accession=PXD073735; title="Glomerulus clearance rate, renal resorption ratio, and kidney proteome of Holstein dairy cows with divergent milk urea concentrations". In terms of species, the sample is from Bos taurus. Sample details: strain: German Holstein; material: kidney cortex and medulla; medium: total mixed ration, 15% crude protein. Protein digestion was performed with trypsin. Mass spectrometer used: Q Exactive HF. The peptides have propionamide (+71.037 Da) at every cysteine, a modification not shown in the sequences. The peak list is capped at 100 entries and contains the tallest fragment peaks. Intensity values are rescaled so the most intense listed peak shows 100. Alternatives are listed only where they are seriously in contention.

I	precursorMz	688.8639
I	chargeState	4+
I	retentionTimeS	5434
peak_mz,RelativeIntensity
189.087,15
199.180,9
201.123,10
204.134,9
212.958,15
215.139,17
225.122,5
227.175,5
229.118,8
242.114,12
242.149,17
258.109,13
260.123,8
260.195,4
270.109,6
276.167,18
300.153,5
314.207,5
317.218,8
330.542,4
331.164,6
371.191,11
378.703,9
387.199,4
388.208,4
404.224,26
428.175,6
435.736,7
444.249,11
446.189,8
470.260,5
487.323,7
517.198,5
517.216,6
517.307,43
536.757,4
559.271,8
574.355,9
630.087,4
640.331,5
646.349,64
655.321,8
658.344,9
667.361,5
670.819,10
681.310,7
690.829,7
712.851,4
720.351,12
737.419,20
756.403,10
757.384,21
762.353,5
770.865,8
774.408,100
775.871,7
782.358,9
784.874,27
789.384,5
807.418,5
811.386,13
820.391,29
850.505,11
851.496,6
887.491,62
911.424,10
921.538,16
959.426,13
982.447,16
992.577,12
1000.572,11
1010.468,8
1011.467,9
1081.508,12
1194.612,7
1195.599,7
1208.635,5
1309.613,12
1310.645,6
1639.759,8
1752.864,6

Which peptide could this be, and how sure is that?
#1 TSAADLVTETDHVVEALILQELQTR (firm)

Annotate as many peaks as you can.
mz,ion
276.167,y2
404.224,y3
517.307,y4
646.349,y5
774.408,y6
887.491,y7
444.249,y7²⁺
1000.572,y8
189.087,b2
260.123,b3
331.164,b4
446.189,b5
559.271,b6
658.344,b7
670.819,b13²⁺
720.351,b14²⁺
784.874,b15²⁺
820.391,b16²⁺
1752.864,b17
387.199,y3-NH3
756.403,y6-H2O
757.384,y6-NH3
378.703,y6-H2O²⁺
435.736,y7-NH3²⁺
242.114,b3-H2O
428.175,b5-H2O
640.331,b7-H2O
775.871,b15-H2O²⁺
811.386,b16-H2O²⁺
199.180,LI-CO internal
201.123,VT internal
227.175,LI internal
229.118,DL internal
242.149,LQ internal
258.109,QE internal
300.153,ADL internal
314.207,LVT internal
371.191,LQE internal

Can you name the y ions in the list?
y2, y3, y4, y5, y6, y7 and y8.

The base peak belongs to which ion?
The signal at m/z 774.408 corresponds to y6, namely the last 6 residues (QELQTR), charge 1+.

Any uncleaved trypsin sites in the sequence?
No site was missed.